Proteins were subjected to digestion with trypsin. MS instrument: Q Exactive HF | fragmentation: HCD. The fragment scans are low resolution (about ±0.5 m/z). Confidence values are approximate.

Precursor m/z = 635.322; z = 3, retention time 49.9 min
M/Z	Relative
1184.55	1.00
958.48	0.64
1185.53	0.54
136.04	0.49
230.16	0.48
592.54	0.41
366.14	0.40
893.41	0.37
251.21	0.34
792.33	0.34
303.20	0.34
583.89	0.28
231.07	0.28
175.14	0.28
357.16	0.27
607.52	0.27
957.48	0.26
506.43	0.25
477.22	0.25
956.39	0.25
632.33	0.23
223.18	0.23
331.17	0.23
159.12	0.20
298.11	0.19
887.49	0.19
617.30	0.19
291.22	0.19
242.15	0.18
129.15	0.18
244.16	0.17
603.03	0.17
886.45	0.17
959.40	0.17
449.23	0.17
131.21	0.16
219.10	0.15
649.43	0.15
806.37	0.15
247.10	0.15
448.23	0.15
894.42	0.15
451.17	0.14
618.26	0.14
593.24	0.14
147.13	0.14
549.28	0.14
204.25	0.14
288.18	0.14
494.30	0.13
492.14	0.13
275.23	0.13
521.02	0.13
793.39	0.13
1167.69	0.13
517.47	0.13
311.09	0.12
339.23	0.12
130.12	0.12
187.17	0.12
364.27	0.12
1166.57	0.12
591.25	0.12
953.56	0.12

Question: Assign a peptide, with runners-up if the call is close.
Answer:
#1 IQDLHLPGHTC[Carbamidomethyl]ALSWR: 0.99

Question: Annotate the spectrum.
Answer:
- 175.14: y1 +R
- 448.23: y3 +SW
- 632.33: y5 +AL
- 792.33: y6 +C[Carbamidomethyl]
- 893.41: y7 +T
- 1184.55: y10 +PGH
- 592.54: y10++
- 649.43: y11++ +L
- 242.15: b2 +IQ
- 357.16: b3 +D
- 506.43: b9++
- 1166.57: y10-H2O
- 583.89: y10-H2O++
- 339.23: b3-H2O
- 159.12: immonium W
- 793.39: y6 iso1
- 894.42: y7 iso1
- 1185.53: y10 iso1

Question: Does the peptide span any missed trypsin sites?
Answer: Count: 0.

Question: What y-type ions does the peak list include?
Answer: y1, y3, y5, y6, y7, y10 and y11.

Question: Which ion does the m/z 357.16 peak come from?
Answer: Ion: b3. m/z: 357.16. Corresponds to the first 3 residues (IQD), charge 1+.

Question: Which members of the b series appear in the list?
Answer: b2, b3 and b9.